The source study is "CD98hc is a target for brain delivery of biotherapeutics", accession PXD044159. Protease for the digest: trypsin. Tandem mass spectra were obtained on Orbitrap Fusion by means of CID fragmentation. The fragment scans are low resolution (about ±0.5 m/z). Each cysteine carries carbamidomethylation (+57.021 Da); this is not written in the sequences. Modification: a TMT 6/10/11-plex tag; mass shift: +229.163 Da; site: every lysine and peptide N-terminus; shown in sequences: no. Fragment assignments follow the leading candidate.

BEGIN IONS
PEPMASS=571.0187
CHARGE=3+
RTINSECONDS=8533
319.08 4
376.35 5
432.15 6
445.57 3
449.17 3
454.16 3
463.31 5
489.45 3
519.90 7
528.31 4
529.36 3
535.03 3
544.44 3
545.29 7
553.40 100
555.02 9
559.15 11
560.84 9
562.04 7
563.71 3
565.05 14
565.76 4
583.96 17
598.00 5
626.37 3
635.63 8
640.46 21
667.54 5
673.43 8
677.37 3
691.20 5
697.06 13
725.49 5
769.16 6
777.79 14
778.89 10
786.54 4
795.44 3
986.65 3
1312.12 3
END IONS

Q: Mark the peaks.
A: 319.08 y3 | 432.15 y4 | 545.29 y5 | 673.43 y6 | 786.54 y7 | 986.65 y9 | 463.31 b6^2 | 519.90 b7^2 | 583.96 b8^2 | 640.46 b9^2 | 697.06 b10^2 | 769.16 b12^2 | 528.31 y5-17 | 795.44 b5-17 | 565.05 p-18^3

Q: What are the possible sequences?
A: ERPLSLLQLLGSR (high, 99%)

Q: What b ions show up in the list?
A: b6, b7, b8, b9, b10 and b12.

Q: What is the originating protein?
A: Solute carrier family 2, facilitated glucose transporter member 4 (SLC2A4, P14672), residues 270 to 282.

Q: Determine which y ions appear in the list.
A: y3, y4, y5, y6, y7 and y9.